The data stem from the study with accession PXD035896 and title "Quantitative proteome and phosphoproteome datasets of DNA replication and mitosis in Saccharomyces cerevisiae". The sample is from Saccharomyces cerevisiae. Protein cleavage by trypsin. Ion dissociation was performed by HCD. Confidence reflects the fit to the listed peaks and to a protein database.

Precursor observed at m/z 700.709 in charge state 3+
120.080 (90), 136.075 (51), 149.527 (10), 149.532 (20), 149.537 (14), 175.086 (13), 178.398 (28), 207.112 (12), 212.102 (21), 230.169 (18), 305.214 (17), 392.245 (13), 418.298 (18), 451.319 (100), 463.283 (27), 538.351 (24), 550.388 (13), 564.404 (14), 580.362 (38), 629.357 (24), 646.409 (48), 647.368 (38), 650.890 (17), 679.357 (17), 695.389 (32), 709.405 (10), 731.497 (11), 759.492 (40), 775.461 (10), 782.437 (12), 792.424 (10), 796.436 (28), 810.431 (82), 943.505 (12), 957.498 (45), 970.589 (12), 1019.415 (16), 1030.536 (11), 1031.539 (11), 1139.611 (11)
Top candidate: (tmtpro)-SAPSYFISFTDEK(tmtpro) (0.99)
Modified residues: a TMTpro tag on the N-terminus and a TMTpro tag on K13
Elemental formula: C85[13C]14H148N16[15N]4O29
Matched intensity: 63%
Backbone bonds with an ion: 11 of 12
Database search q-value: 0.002
Neutral mass: 2099.105 Da
Residues whose order the peaks leave open: P3-S4
Explained peaks: y1 451.319 | F immonium 120.080 | b5 810.431 | Y immonium 136.075 | b6 957.498 | b4 647.368 | y2 580.362 | y3 695.389 | y4 796.436 | b2 463.283 | b4-H2O 629.357 | tag ion 305.214 | b1 392.245 | y5 943.505 | a5 782.437 | y6 13C 1031.539 | y6 1030.536 | b8-H2O 1139.611 | b5-H2O 792.424